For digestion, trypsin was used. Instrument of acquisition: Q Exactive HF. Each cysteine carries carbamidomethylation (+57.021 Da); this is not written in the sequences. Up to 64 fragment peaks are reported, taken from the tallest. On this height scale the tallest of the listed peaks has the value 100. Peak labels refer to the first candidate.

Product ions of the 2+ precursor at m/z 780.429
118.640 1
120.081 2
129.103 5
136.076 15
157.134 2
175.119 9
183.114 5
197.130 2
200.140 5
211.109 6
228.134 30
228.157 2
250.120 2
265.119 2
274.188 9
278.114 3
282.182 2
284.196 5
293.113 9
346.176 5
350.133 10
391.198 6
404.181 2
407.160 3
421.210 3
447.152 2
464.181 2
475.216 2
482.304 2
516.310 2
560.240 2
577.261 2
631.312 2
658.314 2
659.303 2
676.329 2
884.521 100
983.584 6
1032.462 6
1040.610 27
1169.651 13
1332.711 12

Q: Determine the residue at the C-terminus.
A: It is arginine (R).

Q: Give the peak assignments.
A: Y immonium at 136.076; y1 at 175.119; VP internal at 197.130; a2 at 200.140; b2-NH3 at 211.109; b2 at 228.134; NY-CO internal at 250.120; YE-CO internal at 265.119; y2 at 274.188; NY internal at 278.114; GLL internal at 284.196; YE internal at 293.113; YEG internal at 350.133; b3 at 391.198; y4 at 516.310; b5-NH3 at 560.240; b5 at 577.261; b6-H2O at 658.314; b6-NH3 at 659.303; b6 at 676.329; y8 at 884.521; y9 at 983.584; y10 at 1040.610; y11 at 1169.651; y12 at 1332.711

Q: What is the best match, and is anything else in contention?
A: LNYEGVPTGLLEVR (99%)

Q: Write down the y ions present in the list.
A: y1, y2, y4, y8, y9, y10, y11 and y12.

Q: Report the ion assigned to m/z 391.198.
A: m/z 391.198: b3, the first 3 residues (LNY), charge 1+.

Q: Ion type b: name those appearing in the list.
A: b2, b3, b5 and b6.

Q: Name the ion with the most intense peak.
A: m/z 884.521 represents y8, namely the last 8 residues (PTGLLEVR), charge 1+.